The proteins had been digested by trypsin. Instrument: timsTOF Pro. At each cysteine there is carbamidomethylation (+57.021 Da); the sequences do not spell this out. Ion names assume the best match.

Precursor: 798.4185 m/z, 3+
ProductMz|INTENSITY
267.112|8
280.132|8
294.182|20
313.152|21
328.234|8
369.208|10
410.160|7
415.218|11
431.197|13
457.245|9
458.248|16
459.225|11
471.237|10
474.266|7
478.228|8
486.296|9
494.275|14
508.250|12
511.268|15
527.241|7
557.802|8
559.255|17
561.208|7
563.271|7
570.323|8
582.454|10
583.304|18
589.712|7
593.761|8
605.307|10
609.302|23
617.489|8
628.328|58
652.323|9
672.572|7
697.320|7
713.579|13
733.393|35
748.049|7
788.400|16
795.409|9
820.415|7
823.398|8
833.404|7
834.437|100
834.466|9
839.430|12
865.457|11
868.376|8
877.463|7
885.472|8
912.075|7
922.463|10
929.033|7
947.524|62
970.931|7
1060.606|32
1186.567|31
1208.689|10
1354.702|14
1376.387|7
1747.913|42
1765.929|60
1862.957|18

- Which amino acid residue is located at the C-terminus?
  K (lysine).

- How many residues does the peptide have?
  Residues: 20.

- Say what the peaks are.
  294.18 -> y2; 457.25 -> y3; 570.32 -> y4; 733.39 -> y5; 834.44 -> y6; 947.52 -> y7; 474.27 -> y7^2+; 1060.61 -> y8; 1354.70 -> y10; 1765.93 -> y14; 628.33 -> b6; 839.43 -> b8; 1186.57 -> b11; 1747.91 -> y14-18; 1862.96 -> y15-17; 922.46 -> b9-18; 313.15 -> PNT internal; 415.22 -> VDSL internal; 559.26 -> PNTVM[Oxidation] internal

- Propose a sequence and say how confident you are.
  - VVDSLNPNTVM[Oxidation]FLLTYIYFK, 0.99

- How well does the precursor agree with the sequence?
  Error in ppm: -2.2 (calculated m/z 798.4202).

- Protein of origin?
  Thyroxine-binding globulin (LOC109063184, A0A8C1XCG6, Cyprinus carpio), residues 181 to 200.

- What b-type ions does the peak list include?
  b6, b8 and b11.

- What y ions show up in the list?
  y2, y3, y4, y5, y6, y7, y8, y10 and y14.